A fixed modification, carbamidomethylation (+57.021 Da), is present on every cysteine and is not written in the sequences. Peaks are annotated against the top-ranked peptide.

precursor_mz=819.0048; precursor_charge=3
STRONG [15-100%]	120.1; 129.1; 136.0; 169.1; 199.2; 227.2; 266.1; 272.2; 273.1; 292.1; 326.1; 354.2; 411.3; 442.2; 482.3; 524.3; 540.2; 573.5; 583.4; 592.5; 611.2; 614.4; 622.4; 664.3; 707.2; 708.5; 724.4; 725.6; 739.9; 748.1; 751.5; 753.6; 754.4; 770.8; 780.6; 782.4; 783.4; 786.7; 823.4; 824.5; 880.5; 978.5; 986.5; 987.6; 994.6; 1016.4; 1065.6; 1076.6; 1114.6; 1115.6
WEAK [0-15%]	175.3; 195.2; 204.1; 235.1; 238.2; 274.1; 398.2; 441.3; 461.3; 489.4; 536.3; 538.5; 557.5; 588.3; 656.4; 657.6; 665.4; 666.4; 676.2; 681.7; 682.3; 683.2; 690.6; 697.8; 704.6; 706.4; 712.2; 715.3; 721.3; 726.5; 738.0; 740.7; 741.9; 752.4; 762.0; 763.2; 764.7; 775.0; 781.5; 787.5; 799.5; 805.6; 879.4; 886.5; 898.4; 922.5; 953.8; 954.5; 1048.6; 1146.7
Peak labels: y1 (175.3), y2 (272.2), b3 (354.2), b4 (411.3), y4-H3PO4 (442.2), b5 (482.3), y4 (540.2), b11-H3PO4^2+ (592.5), b6 (611.2), b13-H3PO4^2+ (690.6), y6 (712.2), b7 (724.4), p-H3PO4^3+ (786.7), b8 (823.4), b8 isotope (824.5), y7 (879.4), y8-H3PO4 (880.5), b9 (986.5), b10 (1114.6), b10 isotope (1115.6)
Best match: TDHGAEIVYKS[Phospho]PVVS[Phospho]GDTS[Phospho]PR
Confidence: 90%
Alternative assignments: TDHGAEIVYKS[Phospho]PVVS[Phospho]GDT[Phospho]SPR (confidence 10%)
Localization is not certain.
Formula: C95H154N27O43P3 | Monoisotopic mass: 2453.9907 Da | Precursor error: +0.8 ppm | From protein: Microtubule-associated protein tau (MAPT, P10636) | Taxon: Homo sapiens | Measured neutral mass: 2453.993 Da

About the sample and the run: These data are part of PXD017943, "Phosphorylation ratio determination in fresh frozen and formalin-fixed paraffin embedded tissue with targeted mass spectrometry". Species sampled: Homo sapiens. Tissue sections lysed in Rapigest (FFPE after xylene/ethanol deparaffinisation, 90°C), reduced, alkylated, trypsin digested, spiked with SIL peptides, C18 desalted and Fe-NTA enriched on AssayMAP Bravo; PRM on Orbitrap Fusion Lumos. Sample conditions: material: fresh frozen brain tissue; clinical group: normal brain. The mass spectrometer was Orbitrap Fusion Lumos. Fragment m/z values are accurate only to about 0.5.